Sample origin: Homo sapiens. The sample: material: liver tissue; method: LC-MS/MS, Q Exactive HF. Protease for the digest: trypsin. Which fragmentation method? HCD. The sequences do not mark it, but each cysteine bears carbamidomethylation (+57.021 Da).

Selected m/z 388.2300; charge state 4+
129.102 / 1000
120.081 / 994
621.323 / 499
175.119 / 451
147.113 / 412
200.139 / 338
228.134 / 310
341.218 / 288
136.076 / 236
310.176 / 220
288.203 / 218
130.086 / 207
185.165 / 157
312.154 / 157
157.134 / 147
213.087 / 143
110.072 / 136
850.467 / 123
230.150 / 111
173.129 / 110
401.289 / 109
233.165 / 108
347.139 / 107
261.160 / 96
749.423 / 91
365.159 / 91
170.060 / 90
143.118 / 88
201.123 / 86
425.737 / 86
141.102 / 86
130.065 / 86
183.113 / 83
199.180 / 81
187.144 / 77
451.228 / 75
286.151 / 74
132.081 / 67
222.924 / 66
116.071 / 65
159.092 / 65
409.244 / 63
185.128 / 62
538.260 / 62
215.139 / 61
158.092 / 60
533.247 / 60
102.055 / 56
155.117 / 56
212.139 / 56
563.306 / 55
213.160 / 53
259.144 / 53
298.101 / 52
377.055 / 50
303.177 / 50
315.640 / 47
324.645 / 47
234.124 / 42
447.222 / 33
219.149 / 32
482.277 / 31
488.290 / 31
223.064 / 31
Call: NILFVITKPDVYK
Reliability: near certain
Modified residues: none
Chemical formula: C75H120N16O19
Explained intensity: 65%
Bonds covered: 10 of 12
Measured neutral mass: 1548.891 Da
Order not shown by the fragments: N1-I2, P9-D10
Marked peaks:
120.08  immonium F
129.10  y1-H2O
130.09  y1-NH3
136.08  immonium Y
147.11  y1
185.17  VI-CO internal
187.14  IT-CO internal
200.14  a2
212.14  TK-H2O internal
213.09  PD internal
213.16  VI internal
215.14  IT internal
228.13  b2
230.15  TK internal
233.17  LF-CO internal
261.16  LF internal
303.18  y10⁴⁺
310.18  y2
312.15  PDV internal
341.22  b3
409.24  y3
425.74  y7²⁺
482.28  y8²⁺
488.29  b4
621.32  y5
749.42  y6
850.47  y7